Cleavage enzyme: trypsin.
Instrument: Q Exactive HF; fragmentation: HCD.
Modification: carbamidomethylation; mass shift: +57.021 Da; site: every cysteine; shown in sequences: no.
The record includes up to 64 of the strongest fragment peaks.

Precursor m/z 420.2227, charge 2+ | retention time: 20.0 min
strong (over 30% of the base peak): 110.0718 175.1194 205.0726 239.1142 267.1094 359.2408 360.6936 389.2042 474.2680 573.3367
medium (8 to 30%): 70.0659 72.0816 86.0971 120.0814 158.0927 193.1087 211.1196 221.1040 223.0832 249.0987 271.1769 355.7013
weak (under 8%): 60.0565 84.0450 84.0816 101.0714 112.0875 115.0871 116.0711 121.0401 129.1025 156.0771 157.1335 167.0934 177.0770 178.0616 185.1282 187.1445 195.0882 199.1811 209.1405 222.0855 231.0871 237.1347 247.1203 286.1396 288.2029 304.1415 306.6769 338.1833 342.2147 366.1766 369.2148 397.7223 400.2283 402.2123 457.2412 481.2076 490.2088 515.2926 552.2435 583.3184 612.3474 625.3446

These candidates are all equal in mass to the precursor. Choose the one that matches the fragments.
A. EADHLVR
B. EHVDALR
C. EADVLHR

B.

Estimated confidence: confident, 99%
Matched peaks:
- y5+, 573.3367
- b2+, 267.1094
- y4+, 474.2680
- imm H, 110.0718
- y3+, 359.2408
- y1+, 175.1194
- a2+, 239.1142
- imm L/I, 86.0971
- y6++, 355.7013
- imm V, 72.0816
- y1-NH3+, 158.0927
- b2-H2O+, 249.0987
- y2-NH3+, 271.1769
- int. VDA, 286.1396
- int. HV-CO, 209.1405
- b4+, 481.2076
- y2+, 288.2029
- imm R-NH3, 112.0875
- b5+, 552.2435
- y4-NH3+, 457.2412
- int. HV, 237.1347
- a3+, 338.1833
- b3+, 366.1766
- int. AL-CO, 157.1335
- y3-NH3+, 342.2147
- int. AL, 185.1282
- imm E-H2O, 84.0450